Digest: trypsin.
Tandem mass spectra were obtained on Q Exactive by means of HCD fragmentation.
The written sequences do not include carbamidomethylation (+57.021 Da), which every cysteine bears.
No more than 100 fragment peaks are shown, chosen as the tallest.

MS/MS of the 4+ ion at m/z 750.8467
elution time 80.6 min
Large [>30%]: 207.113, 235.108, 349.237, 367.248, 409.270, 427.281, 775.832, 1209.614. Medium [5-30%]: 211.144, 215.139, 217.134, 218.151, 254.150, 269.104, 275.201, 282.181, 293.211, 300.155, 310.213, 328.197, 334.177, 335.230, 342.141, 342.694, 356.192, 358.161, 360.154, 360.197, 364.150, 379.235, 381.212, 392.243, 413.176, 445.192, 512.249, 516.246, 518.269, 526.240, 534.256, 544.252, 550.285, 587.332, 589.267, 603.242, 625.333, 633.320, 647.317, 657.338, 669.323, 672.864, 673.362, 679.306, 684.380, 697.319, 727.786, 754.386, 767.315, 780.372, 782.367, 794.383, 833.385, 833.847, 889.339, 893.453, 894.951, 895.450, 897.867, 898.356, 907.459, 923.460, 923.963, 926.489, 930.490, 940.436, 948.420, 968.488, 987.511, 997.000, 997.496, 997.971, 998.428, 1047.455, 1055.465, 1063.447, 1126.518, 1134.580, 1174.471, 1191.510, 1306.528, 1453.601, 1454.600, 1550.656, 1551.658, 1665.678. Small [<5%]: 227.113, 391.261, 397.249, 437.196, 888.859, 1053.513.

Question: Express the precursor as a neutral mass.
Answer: That works out to 2999.358 Da: (m/z − 1.00728) × 4.

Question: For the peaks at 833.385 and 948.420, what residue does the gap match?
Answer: The gap amounts to 115.035; the matching residue is aspartate (D) at residue mass 115.027.

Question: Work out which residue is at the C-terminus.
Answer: K (lysine).

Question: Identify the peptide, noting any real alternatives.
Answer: SFVAEYPIVSIEDPFDQDDWEHYAK, probability 99%

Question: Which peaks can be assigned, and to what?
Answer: a2 (207.11), y2 (218.15), b2 (235.11), internal-VAE (300.16), internal-PIV (310.21), b3 (334.18), internal-IED (358.16), internal-DPF (360.15), internal-AEY (364.15), y3 (381.21), internal-SIED (445.19), b5-18 (516.25), y4 (518.27), b5 (534.26), internal-PFDQD (603.24), y5 (647.32), a6 (669.32), b6-18 (679.31), b6 (697.32), y12-17(2+) (767.32), y12(2+) (775.83), b7 (794.38), y6 (833.39), y14-18(2+) (888.86), y14-17(2+) (889.34), y14(2+) (897.87), b8 (907.46), y7 (948.42), y17(2+) (1047.46), y8 (1063.45), y9-17 (1174.47), y9 (1191.51), y10 (1306.53), y11 (1453.60), y11+i (1454.60), y12 (1550.66), y12+i (1551.66), y13 (1665.68)

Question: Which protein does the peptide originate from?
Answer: Bifunctional enolase 2/transcriptional activator (ENO2, P25696, Arabidopsis thaliana), residues 289 to 313 (not unique: other genes encoding it, 3).

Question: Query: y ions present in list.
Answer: y2, y3, y4, y5, y6, y7, y8, y9, y10, y11, y12, y13, y14 and y17.

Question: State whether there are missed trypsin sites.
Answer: No.

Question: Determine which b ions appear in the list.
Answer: b2, b3, b5, b6, b7 and b8.